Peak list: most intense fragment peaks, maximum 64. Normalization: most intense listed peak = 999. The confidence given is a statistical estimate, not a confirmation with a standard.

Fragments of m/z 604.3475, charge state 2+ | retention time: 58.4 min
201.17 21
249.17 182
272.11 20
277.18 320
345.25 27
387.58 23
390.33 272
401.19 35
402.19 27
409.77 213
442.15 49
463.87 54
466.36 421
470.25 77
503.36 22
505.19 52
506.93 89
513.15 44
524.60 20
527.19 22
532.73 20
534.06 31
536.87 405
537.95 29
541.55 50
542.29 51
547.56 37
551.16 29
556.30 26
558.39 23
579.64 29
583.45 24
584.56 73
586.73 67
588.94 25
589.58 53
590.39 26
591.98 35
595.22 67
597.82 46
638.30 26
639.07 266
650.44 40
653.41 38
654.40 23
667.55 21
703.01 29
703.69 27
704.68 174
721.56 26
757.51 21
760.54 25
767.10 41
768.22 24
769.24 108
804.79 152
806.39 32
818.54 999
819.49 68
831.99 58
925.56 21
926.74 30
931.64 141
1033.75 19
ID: LYLPAAQYLR
Probability correct: 0.99
Other candidates: n/a
Modifications: none | Calculated mass: 1206.6761 Da | Error: +3.6 ppm | Share of listed intensity explained: 49% | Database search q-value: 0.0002 | Organism: Acidithiobacillus caldus | Order not shown by the fragments: L1-Y2, A6-Q7, Y8-L9
Fragment assignments:
201.17 21 ?
249.17 182 a2
272.11 20 ?
277.18 320 b2
345.25 27 ?
387.58 23 ?
390.33 272 b3
401.19 35 ?
402.19 27 ?
409.77 213 y7^2
442.15 49 ?
463.87 54 ?
466.36 421 y8^2
470.25 77 ?
503.36 22 ?
505.19 52 ?
506.93 89 ?
513.15 44 ?
524.60 20 ?
527.19 22 ?
532.73 20 ?
534.06 31 ?
536.87 405 ?
537.95 29 ?
541.55 50 ?
542.29 51 ?
547.56 37 ?
551.16 29 ?
556.30 26 ?
558.39 23 b5
579.64 29 ?
583.45 24 ?
584.56 73 ?
586.73 67 ?
588.94 25 ?
589.58 53 ?
590.39 26 ?
591.98 35 ?
595.22 67 ?
597.82 46 ?
638.30 26 ?
639.07 266 ?
650.44 40 y5
653.41 38 ?
654.40 23 ?
667.55 21 ?
703.01 29 ?
703.69 27 ?
704.68 174 ?
721.56 26 y6
757.51 21 b7
760.54 25 ?
767.10 41 ?
768.22 24 ?
769.24 108 ?
804.79 152 ?
806.39 32 ?
818.54 999 y7
819.49 68 y7 13C
831.99 58 ?
925.56 21 ?
926.74 30 ?
931.64 141 y8
1033.75 19 b9

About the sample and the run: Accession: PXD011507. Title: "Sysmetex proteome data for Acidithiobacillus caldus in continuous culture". Source organism: Acidithiobacillus caldus. The protein sample was treated with trypsin for digestion. Mass spectrometer LTQ Orbitrap Elite, fragmentation CID. MS2 resolution: low (0.5 m/z tolerance).